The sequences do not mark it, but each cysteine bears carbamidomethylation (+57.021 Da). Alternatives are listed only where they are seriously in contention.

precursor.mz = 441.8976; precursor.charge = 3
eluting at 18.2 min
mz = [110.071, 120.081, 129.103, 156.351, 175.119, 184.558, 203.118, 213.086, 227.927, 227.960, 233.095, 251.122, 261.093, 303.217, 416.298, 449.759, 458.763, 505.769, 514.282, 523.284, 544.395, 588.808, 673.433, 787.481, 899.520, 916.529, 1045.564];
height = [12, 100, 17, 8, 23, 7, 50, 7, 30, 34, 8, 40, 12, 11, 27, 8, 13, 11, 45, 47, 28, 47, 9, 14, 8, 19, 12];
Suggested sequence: FMEENEKLKR
Match confidence: 99%
Intensity explained: 72%; Bonds covered: 9 of 9
Fragment annotation: y1 175.119, y2 303.217, y3 416.298, y4 544.395, y5 673.433, y6 787.481, y7 916.529, y7^2+ 458.763, y8 1045.564, y8^2+ 523.284, y9^2+ 588.808, y7-18^2+ 449.759, y8-18^2+ 514.282, a2 251.122, int ME-28 233.095, int ME 261.093, imm(F) 120.081

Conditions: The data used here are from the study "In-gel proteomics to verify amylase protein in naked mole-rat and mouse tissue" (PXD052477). Species in the dataset: Mus musculus and Heterocephalus glaber. Experimental condition: extract: in-gel tryptic digest. Digestion protease: trypsin. Instrument: Orbitrap Exploris 480, HCD.